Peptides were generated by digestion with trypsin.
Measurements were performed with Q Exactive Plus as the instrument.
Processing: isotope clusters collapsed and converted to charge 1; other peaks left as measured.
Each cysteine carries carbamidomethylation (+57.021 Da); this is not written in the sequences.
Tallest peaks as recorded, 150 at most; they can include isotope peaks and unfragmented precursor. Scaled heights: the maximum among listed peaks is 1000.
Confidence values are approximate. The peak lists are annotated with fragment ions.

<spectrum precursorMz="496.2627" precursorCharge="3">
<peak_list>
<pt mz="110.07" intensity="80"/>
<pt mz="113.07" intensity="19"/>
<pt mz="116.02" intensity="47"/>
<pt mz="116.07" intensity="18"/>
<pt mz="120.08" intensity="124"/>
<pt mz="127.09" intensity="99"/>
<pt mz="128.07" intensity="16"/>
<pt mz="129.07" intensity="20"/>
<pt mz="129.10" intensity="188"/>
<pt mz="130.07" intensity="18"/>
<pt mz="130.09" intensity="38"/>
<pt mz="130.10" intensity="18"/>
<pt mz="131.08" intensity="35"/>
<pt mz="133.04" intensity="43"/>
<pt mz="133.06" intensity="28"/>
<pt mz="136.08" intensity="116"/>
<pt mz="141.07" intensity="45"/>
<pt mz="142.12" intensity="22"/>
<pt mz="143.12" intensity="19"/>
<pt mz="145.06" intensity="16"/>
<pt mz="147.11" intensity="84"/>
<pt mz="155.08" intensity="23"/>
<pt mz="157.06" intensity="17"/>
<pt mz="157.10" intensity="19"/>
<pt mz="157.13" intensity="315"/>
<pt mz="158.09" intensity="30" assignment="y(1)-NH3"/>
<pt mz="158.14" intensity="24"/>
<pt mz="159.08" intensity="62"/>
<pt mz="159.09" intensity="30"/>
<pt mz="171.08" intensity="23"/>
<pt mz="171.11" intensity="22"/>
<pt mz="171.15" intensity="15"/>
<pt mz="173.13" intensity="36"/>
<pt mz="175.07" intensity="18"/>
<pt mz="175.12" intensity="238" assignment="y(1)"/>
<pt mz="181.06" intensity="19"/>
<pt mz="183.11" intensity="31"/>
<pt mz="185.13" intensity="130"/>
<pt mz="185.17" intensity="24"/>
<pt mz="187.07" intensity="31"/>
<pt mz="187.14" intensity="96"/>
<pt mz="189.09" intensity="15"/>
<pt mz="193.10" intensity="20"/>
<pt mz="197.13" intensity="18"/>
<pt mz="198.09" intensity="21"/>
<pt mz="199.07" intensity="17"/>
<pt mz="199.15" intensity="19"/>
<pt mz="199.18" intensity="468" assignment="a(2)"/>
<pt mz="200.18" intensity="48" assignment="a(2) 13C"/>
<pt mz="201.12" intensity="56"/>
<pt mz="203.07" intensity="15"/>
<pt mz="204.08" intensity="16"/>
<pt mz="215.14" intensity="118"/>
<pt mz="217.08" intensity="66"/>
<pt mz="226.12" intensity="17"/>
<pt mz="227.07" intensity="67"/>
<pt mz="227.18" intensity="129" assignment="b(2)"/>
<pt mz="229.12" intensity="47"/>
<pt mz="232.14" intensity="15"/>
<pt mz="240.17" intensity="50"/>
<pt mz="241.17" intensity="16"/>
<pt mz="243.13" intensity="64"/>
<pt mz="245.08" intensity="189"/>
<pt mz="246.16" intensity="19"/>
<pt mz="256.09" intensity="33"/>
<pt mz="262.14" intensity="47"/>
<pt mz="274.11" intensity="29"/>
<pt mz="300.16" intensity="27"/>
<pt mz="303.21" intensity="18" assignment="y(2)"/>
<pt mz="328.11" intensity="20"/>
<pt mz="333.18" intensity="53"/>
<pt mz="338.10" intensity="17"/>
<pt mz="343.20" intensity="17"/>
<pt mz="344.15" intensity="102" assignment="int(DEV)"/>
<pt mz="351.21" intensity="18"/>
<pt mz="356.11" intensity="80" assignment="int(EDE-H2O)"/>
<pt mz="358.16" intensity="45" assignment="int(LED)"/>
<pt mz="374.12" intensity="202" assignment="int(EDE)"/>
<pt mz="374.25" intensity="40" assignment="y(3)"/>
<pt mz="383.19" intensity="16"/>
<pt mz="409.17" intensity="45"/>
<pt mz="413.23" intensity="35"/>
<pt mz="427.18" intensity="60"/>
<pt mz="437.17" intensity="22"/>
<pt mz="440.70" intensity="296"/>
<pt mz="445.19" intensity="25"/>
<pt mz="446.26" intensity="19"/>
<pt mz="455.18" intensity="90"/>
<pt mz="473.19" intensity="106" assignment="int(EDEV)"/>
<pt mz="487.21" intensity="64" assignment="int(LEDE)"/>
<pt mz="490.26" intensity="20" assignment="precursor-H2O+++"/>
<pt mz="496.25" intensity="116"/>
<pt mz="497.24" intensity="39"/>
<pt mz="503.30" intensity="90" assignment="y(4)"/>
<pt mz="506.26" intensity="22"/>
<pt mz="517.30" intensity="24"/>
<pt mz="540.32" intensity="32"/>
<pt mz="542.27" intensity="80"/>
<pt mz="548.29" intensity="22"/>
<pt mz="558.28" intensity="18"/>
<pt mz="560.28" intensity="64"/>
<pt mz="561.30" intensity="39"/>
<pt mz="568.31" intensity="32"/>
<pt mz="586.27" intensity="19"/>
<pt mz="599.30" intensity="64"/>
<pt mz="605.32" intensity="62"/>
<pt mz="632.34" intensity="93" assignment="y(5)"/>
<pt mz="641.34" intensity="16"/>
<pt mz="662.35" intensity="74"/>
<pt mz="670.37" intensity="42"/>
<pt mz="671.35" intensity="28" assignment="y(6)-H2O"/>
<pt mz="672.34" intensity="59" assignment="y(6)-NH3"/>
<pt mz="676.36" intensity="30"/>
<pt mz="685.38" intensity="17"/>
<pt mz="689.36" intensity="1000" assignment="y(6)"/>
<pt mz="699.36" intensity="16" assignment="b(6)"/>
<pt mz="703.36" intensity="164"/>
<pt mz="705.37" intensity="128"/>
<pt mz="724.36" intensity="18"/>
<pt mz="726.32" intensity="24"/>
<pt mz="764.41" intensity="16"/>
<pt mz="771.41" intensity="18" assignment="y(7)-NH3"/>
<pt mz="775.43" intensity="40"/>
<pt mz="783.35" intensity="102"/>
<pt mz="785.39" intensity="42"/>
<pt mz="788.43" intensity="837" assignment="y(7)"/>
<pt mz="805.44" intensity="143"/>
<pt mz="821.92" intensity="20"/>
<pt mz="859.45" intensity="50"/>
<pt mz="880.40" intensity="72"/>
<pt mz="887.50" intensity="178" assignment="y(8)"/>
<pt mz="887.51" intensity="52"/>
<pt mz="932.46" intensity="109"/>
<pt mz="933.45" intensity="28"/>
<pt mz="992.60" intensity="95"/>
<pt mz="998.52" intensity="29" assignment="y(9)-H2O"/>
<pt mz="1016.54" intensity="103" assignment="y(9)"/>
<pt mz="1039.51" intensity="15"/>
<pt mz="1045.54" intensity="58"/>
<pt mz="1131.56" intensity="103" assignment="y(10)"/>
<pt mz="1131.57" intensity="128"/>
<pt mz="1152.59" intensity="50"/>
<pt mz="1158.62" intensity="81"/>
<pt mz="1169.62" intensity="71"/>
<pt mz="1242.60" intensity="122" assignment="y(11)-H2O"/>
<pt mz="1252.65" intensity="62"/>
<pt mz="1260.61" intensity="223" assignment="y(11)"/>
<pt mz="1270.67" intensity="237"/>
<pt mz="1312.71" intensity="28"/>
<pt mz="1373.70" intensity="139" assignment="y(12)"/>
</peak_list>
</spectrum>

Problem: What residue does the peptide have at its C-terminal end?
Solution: Arginine, R.

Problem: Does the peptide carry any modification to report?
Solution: No reportable modification.

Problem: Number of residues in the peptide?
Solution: 13 residues long.

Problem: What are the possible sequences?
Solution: ILEDEVVGEEAKR - firm